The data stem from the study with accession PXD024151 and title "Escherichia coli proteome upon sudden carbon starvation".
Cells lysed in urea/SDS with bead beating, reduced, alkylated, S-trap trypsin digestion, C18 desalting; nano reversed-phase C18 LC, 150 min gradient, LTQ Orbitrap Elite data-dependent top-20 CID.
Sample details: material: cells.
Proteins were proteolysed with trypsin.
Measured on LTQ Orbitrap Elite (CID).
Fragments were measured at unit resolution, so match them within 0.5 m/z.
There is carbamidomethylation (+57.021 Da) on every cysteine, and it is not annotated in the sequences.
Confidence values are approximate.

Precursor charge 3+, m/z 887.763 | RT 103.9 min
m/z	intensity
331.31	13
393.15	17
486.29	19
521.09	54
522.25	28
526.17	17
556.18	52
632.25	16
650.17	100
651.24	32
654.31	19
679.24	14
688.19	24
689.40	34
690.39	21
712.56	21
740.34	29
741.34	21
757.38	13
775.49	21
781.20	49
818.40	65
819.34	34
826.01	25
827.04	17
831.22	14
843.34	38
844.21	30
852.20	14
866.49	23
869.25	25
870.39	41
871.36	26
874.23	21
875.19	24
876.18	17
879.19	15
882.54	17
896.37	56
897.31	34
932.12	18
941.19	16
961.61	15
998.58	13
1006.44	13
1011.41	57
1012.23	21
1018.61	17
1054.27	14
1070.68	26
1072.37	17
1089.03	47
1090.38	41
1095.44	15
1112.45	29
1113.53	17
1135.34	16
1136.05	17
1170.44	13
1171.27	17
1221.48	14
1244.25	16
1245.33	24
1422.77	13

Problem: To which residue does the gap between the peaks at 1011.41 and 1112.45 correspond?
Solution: The residue matching the gap of 101.04 is threonine (T), residue mass 101.05.

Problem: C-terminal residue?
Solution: Arginine, symbol R.

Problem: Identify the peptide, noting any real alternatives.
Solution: DGAQLAALRPEVAEQTETMEQAM[Oxidation]R
Match confidence: 99%

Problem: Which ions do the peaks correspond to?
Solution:
393.15	y3
521.09	y4
556.18	b6
650.17	y5
651.24	y5 iso1
679.24	y17³⁺
740.34	b8
775.49	b15²⁺
781.20	y6
826.01	b16²⁺ or y14-H2O²⁺
896.37	b9
897.31	b9 iso1
932.12	b18-H2O²⁺
941.19	b18²⁺
961.61	y16²⁺
1006.44	b19²⁺
1011.41	y8
1012.23	y8 iso1
1089.03	y19²⁺
1112.45	y9
1113.53	y9 iso1
1170.44	b22²⁺
1221.48	b12
1244.25	b23²⁺
1245.33	y22²⁺

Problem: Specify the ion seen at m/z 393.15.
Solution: The peak at m/z 393.15 is assigned to y3, which represents the last 3 residues (AMR), charge 1+.